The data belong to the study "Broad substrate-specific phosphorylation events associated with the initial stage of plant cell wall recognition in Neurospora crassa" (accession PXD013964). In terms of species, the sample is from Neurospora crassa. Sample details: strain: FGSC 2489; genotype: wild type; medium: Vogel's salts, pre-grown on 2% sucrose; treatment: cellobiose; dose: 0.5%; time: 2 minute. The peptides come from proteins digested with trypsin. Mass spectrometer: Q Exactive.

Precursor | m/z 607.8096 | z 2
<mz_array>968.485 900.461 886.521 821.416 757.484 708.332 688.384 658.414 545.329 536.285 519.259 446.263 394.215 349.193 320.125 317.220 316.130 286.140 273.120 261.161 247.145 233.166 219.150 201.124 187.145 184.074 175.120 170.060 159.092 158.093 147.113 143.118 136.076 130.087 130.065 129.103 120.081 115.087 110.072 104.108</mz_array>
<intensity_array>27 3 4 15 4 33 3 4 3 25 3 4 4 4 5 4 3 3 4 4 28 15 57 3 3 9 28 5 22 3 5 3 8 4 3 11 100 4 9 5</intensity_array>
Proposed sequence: FVFLGDFVDR
Assignment confidence: fairly high, 90%
Next best: -
Precursor mass error: -7.0 ppm | Share of listed intensity explained: 73% | Protein's organism: Neurospora crassa | Order taken from the database: F1-V2, G5-D6, F7-D9
Fragment assignments:
* 175.12 = y1 +R
* 536.29 = y4 +FVD
* 708.33 = y6 +GD
* 821.42 = y7 +L
* 968.49 = y8 +F
* 247.15 = b2 +FV
* 394.22 = b3 +F
* 158.09 = y1-NH3
* 273.12 = y2-NH3
* 519.26 = y4-NH3
* 219.15 = a2
* 233.17 = internal FL-CO
* 261.16 = internal FL
* 286.14 = internal LGD
* 320.13 = internal GDF
* 120.08 = immonium F